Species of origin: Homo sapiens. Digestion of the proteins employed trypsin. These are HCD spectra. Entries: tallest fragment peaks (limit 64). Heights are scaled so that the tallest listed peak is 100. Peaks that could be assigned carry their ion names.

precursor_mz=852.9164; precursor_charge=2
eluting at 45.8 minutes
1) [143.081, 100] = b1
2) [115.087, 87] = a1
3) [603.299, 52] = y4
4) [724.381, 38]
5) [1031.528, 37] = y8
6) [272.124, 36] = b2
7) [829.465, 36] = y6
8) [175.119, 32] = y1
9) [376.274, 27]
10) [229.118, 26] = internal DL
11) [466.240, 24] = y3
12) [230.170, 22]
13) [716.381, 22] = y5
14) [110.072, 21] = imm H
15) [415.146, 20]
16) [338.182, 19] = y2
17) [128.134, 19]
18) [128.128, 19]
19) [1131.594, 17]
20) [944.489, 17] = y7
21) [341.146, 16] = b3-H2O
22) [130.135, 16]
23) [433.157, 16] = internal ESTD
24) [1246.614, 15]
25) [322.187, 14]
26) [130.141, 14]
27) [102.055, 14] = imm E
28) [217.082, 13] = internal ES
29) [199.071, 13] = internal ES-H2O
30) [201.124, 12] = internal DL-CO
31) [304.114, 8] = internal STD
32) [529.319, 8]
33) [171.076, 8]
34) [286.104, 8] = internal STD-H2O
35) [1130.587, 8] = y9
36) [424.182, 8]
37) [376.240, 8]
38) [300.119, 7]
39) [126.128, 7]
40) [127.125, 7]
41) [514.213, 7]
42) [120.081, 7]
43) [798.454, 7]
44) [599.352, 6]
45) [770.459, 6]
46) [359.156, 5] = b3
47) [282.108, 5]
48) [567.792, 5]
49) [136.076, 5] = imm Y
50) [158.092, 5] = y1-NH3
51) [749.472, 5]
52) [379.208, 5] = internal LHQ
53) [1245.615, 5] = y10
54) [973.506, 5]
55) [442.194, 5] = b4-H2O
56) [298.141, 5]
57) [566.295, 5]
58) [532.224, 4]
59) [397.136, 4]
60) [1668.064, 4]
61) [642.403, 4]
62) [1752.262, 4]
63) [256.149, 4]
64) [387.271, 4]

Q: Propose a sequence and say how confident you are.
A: [Carbamyl]-VESTDVSDLLHQYR
Match confidence: 99%
Next best: none